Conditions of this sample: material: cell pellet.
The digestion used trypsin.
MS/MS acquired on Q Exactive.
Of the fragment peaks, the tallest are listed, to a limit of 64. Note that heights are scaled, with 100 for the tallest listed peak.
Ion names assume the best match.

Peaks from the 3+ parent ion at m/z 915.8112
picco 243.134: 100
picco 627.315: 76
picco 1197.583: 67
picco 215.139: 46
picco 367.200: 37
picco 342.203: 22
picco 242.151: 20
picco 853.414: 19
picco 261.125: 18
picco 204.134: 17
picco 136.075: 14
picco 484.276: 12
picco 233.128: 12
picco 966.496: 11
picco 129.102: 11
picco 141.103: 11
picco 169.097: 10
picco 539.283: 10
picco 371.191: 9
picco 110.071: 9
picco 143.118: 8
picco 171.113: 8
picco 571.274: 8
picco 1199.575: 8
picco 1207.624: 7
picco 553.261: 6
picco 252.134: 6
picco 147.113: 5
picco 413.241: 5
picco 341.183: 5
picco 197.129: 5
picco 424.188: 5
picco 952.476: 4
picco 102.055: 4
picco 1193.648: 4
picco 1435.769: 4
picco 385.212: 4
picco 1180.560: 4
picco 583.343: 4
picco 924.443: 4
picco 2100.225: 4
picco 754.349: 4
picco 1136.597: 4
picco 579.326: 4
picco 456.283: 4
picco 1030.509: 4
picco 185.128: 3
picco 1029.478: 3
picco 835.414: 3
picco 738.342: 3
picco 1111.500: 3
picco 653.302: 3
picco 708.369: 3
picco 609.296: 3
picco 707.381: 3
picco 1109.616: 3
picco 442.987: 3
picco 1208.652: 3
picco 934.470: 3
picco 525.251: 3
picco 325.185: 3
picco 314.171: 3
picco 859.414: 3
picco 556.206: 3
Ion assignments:
  102.055 immonium E
  110.071 immonium H
  129.102 y1-18
  136.075 immonium Y
  141.103 internal-PA-28
  143.118 internal-VA-28
  147.113 y1
  169.097 internal-PA
  171.113 internal-VA
  204.134 y2
  215.139 a2
  233.128 internal-PY-28
  242.151 internal-VAA
  243.134 b2
  261.125 internal-PY
  341.183 internal-PATA
  342.203 b3
  367.200 y3
  371.191 internal-EVAA
  413.241 b4
  424.188 internal-PYY
  456.283 a5
  484.276 b5
  571.274 internal-PATATE
  583.343 b6
  627.315 y5
  738.342 y6-18
  952.476 y17(2+)
  1029.478 y9
  1180.560 y11-17
  1197.583 y11
  1435.769 b14
Call: LEVAAVTSAQHTQVIPATATEPYYGK, 99%
Modified residues: none
Chemical formula: C123H193N31O40
Error: +3.5 ppm
Intensity explained: 79%
Backbone bonds with an ion: 13 of 25
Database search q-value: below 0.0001
Observed mass: 2744.412 Da